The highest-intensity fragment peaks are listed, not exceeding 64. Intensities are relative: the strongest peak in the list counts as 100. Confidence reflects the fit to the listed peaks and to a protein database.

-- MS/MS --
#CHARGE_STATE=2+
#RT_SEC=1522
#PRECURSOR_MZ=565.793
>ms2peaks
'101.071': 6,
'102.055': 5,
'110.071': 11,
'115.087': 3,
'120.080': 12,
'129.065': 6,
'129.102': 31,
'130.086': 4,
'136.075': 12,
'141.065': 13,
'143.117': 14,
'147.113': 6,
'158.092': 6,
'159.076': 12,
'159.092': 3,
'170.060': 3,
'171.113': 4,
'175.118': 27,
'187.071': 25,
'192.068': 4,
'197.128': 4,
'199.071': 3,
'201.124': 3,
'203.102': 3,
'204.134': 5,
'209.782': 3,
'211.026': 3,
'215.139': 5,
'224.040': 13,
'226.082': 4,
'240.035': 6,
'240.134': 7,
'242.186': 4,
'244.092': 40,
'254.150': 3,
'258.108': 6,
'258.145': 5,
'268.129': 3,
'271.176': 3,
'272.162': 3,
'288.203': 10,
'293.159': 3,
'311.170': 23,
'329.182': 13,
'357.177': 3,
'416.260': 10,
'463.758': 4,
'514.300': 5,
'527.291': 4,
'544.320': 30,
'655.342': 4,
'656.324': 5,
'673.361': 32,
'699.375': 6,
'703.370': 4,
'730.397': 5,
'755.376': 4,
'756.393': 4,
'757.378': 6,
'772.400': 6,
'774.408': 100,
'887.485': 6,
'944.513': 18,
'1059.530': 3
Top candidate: ADGLTEQQLR (confidence 99%)
Calculated monoisotopic mass: 1129.5728 Da; Intensity explained: 64%; Backbone bonds with an ion: 9 of 9; Neutral mass: 1129.571 Da; Order not shown by the fragments: none
Marked peaks:
- 175.118: y1
- 288.203: y2
- 416.260: y3
- 544.320: y4
- 673.361: y5
- 774.408: y6
- 887.485: y7
- 944.513: y8
- 1059.530: y9
- 187.071: b2
- 244.092: b3
- 357.177: b4
- 158.092: y1-NH3
- 271.176: y2-NH3
- 527.291: y4-NH3
- 756.393: y6-H2O
- 757.378: y6-NH3
- 463.758: y8-H2O++
- 226.082: b3-H2O
- 159.076: a2
- 329.182: a4
- 143.117: GL-CO internal
- 171.113: GL internal
- 197.128: LT-H2O internal
- 215.139: LT internal
- 254.150: GLT-H2O internal
- 258.108: EQ internal
- 272.162: GLT internal
- 101.071: imm(Q)
- 102.055: imm(E)

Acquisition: Protease for the digest: trypsin. Instrument of acquisition: Q Exactive HF.